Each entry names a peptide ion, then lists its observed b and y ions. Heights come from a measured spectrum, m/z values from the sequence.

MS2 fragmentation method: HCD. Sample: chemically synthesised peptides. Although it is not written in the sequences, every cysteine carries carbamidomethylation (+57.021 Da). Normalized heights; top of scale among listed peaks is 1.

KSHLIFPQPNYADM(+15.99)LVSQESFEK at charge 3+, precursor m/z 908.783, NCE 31
<peaks>
854.389 ... 1.00 y7
951.541 ... 0.65 b8
579.361 ... 0.57 b5
726.430 ... 0.57 b6
953.457 ... 0.57 y8
510.256 ... 0.35 y4
1066.542 ... 0.30 y9
1328.604 ... 0.22 y11
1399.641 ... 0.22 y12
639.298 ... 0.20 y5
663.354 ... 0.20 b11²⁺
829.903 ... 0.17 b14²⁺
887.404 ... 0.17 y15²⁺
147.113 ... 0.13 y1
276.155 ... 0.13 y2
423.224 ... 0.13 y3
466.277 ... 0.13 b4
756.386 ... 0.11 b13²⁺
1162.637 ... 0.11 b10
1213.577 ... 0.11 y10
476.274 ... 0.09 b8²⁺
581.822 ... 0.09 b10²⁺
767.357 ... 0.09 y6
886.445 ... 0.09 b15²⁺
1562.704 ... 0.09 y13
1773.800 ... 0.09 y15
698.872 ... 0.07 b12²⁺
</peaks>

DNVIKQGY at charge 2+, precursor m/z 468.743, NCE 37
<peaks>
230.077 ... 1.00 b2
182.081 ... 0.37 y1
495.256 ... 0.33 y4
367.161 ... 0.17 y3
329.146 ... 0.11 b3
608.340 ... 0.11 y5
239.103 ... 0.09 y2
707.409 ... 0.02 y6
</peaks>

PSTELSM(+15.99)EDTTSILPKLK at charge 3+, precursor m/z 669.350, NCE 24
<peaks>
485.345 ... 1.00 y4
798.545 ... 0.63 y7
911.479 ... 0.56 y16²⁺
598.429 ... 0.53 y5
954.995 ... 0.43 y17²⁺
528.266 ... 0.40 b5
711.513 ... 0.40 y6
739.892 ... 0.39 y13²⁺
899.592 ... 0.33 y8
185.092 ... 0.28 b2
415.182 ... 0.24 b4
450.300 ... 0.22 y8²⁺
796.434 ... 0.22 y14²⁺
147.113 ... 0.17 y1
1006.403 ... 0.17 b9
500.824 ... 0.15 y9²⁺
860.956 ... 0.15 y15²⁺
1000.640 ... 0.15 y9
399.776 ... 0.13 y7²⁺
615.298 ... 0.10 b6
930.469 ... 0.08 b17²⁺
260.197 ... 0.07 y2
762.334 ... 0.07 b7
891.376 ... 0.07 b8
286.140 ... 0.06 b3
388.292 ... 0.06 y3
622.858 ... 0.06 y11²⁺
696.376 ... 0.06 y12²⁺
1107.451 ... 0.06 b10
1295.531 ... 0.06 b12
1208.499 ... 0.05 b11
1244.710 ... 0.05 y11
356.260 ... 0.04 y6²⁺
299.718 ... 0.03 y5²⁺
1408.615 ... 0.03 b13
</peaks>

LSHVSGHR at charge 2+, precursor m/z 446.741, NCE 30
<peaks>
346.683 ... 1.00 y6²⁺
456.231 ... 0.95 y4
555.300 ... 0.88 y5
390.199 ... 0.56 y7²⁺
338.182 ... 0.37 b3
175.119 ... 0.28 y1
692.359 ... 0.24 y6
779.391 ... 0.17 y7
201.123 ... 0.11 b2
369.199 ... 0.10 y3
437.251 ... 0.07 b4
312.178 ... 0.01 y2
</peaks>

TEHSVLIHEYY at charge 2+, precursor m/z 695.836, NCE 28
<peaks>
523.767 ... 1.00 b9²⁺
580.790 ... 0.67 y9²⁺
459.246 ... 0.41 b8²⁺
605.299 ... 0.39 b10²⁺
611.246 ... 0.29 y4
368.156 ... 0.25 b3
780.425 ... 0.25 b7
345.145 ... 0.20 y2
667.341 ... 0.20 b6
1023.515 ... 0.17 y8
182.081 ... 0.14 y1
554.257 ... 0.11 b5
455.188 ... 0.10 b4
1046.526 ... 0.10 b9
837.414 ... 0.09 y6
917.484 ... 0.09 b8
231.098 ... 0.07 b2
724.330 ... 0.07 y5
936.483 ... 0.07 y7
1160.573 ... 0.07 y9
474.187 ... 0.03 y3
645.312 ... 0.03 y10²⁺
</peaks>

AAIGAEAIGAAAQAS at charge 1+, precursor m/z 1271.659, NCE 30
<peaks>
584.304 ... 1.00 b7
513.267 ... 0.49 b6
754.409 ... 0.29 b9
825.446 ... 0.28 b10
697.388 ... 0.26 b8
384.224 ... 0.24 b5
896.484 ... 0.21 b11
313.187 ... 0.14 b4
688.362 ... 0.08 y8
305.146 ... 0.06 y3
967.521 ... 0.06 b12
256.166 ... 0.05 b3
575.278 ... 0.04 y7
1166.616 ... 0.04 b14
447.220 ... 0.03 y5
1095.579 ... 0.03 b13
376.183 ... 0.02 y4
</peaks>

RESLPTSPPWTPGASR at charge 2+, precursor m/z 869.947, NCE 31
<peaks>
1253.627 ... 1.00 y12
968.495 ... 0.97 y9
771.400 ... 0.96 b7
175.119 ... 0.76 y1
487.262 ... 0.68 y5
1252.632 ... 0.62 b11
486.267 ... 0.45 b4
484.751 ... 0.28 y9²⁺
286.151 ... 0.19 b2
1055.527 ... 0.17 y10
1151.584 ... 0.16 b10
1582.786 ... 0.16 y15
1453.743 ... 0.15 y14
627.317 ... 0.14 y12²⁺
373.183 ... 0.13 b3
588.310 ... 0.11 y6
</peaks>

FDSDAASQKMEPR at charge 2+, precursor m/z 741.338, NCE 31
<peaks>
272.172 ... 1.00 y2
875.440 ... 0.48 y7
610.290 ... 0.43 y11²⁺
946.477 ... 0.36 y8
263.103 ... 0.26 b2
532.255 ... 0.22 y4
667.804 ... 0.20 y12²⁺
175.119 ... 0.19 y1
509.261 ... 0.19 y9²⁺
660.350 ... 0.18 y5
401.214 ... 0.17 y3
788.408 ... 0.17 y6
1210.505 ... 0.17 b11
1017.515 ... 0.14 y9
1219.574 ... 0.14 y11
465.162 ... 0.13 b4
566.774 ... 0.10 y10²⁺
536.199 ... 0.09 b5
1132.542 ... 0.07 y10
473.742 ... 0.06 y8²⁺
350.135 ... 0.05 b3
1334.600 ... 0.05 y12
607.236 ... 0.04 b6
950.421 ... 0.04 b9
</peaks>

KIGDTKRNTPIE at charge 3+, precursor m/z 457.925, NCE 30
<peaks>
148.060 ... 1.00 y1
612.857 ... 0.45 b11²⁺
622.336 ... 0.35 y11²⁺
565.794 ... 0.30 y10²⁺
414.235 ... 0.23 b4
479.769 ... 0.23 y8²⁺
507.788 ... 0.23 b9²⁺
556.315 ... 0.21 b10²⁺
400.243 ... 0.12 b7²⁺
358.197 ... 0.11 y3
457.264 ... 0.10 b8²⁺
242.186 ... 0.07 b2
261.145 ... 0.07 y2
</peaks>

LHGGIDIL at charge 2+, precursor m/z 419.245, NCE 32
<peaks>
593.304 ... 1.00 b6
132.102 ... 0.78 y1
251.150 ... 0.72 b2
706.388 ... 0.18 b7
365.193 ... 0.16 b4
478.277 ... 0.14 b5
308.172 ... 0.13 b3
245.186 ... 0.04 y2
</peaks>

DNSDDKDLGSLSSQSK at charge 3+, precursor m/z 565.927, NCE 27
<peaks>
536.267 ... 1.00 y5
733.852 ... 0.56 y14²⁺
793.405 ... 0.27 y8
649.352 ... 0.25 y6
230.077 ... 0.22 b2
449.235 ... 0.21 y4
690.336 ... 0.16 y13²⁺
736.384 ... 0.16 y7
790.285 ... 0.15 b7
632.823 ... 0.11 y12²⁺
1047.422 ... 0.11 b10
325.179 ... 0.09 y6²⁺
960.391 ... 0.08 b9
234.145 ... 0.07 y2
903.369 ... 0.06 b8
147.113 ... 0.04 y1
317.109 ... 0.03 b3
362.203 ... 0.03 y3
368.695 ... 0.03 y7²⁺
397.206 ... 0.03 y8²⁺
524.215 ... 0.03 b10²⁺
575.309 ... 0.03 y11²⁺
1021.516 ... 0.03 y10
268.637 ... 0.02 y5²⁺
395.646 ... 0.02 b7²⁺
906.489 ... 0.02 y9
790.874 ... 0.01 y15²⁺
</peaks>

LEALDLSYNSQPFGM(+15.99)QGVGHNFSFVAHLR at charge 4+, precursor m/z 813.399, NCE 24
<peaks>
1008.997 ... 1.00 y18²⁺
673.000 ... 0.45 y18³⁺
243.134 ... 0.20 b2
314.171 ... 0.15 b3
886.936 ... 0.14 y16²⁺
655.366 ... 0.12 b6
542.282 ... 0.11 b5
742.398 ... 0.07 b7
960.470 ... 0.07 y17²⁺
866.077 ... 0.05 y23³⁺
1116.542 ... 0.05 y20²⁺
427.255 ... 0.04 b4
642.833 ... 0.04 y11²⁺
720.878 ... 0.04 y13²⁺
837.066 ... 0.04 y22³⁺
858.425 ... 0.03 y15²⁺
903.771 ... 0.03 y24³⁺
905.461 ... 0.03 b8
942.114 ... 0.03 y25³⁺
1003.487 ... 0.03 y27³⁺
1019.504 ... 0.03 b9
1234.595 ... 0.03 b11
496.299 ... 0.02 y4
744.697 ... 0.02 y20³⁺
782.711 ... 0.02 y21³⁺
784.908 ... 0.02 y14²⁺
829.468 ... 0.02 y7
979.808 ... 0.02 y26³⁺
1073.026 ... 0.02 y19²⁺
1106.536 ... 0.02 b10
1173.563 ... 0.02 y21²⁺
175.119 ... 0.01 y1
591.627 ... 0.01 y16³⁺
595.367 ... 0.01 y5
715.686 ... 0.01 y19³⁺
</peaks>